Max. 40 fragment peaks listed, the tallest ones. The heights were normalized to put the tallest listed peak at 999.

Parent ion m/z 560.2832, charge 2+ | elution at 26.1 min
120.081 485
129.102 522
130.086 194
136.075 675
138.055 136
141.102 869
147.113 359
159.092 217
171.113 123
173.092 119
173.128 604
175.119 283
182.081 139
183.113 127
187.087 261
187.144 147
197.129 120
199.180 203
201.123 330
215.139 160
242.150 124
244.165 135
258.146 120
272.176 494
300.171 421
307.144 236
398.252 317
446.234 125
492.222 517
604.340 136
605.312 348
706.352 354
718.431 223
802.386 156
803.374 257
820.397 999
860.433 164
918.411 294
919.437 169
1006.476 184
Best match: LWNTLGQC[Carbamidomethyl]K, 0.99
PTMs: carbamidomethylation on C8
Elemental formula: C49H78N14O14S
Calculated monoisotopic mass: 1118.5543 Da
Error: -2.2 ppm
Matched intensity: 44%
Bonds covered: 7 of 8
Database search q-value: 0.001
From protein: Small ribosomal subunit protein RACK1 (Gnb2l1, A0A2B4SRL6)
Protein's organism: Stylophora pistillata
Measured neutral mass: 1118.552 Da
Assignments: 820.397 is y7+; 129.102 is y1-H2O+; 492.222 is y4+; 272.176 is a2+; 300.171 is b2+; 147.113 is y1+; 706.352 is y6+; 605.312 is y5+; 803.374 is y7-NH3+; 307.144 is y2+; 159.092 is W immonium; 130.086 is y1-NH3+; 1006.476 is y8+; 802.386 is y7-H2O+

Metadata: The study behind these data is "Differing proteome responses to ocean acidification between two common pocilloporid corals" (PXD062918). The sample comes from Stylophora pistillata. Sample details: material: whole body tissue; treatment: seawater pCO2 ~940 ppm; time: 62 days; medium: seawater at 28 C; method: Q Exactive HF, label-free. Proteins were cut into peptides with trypsin. Fragmentation was carried out by HCD.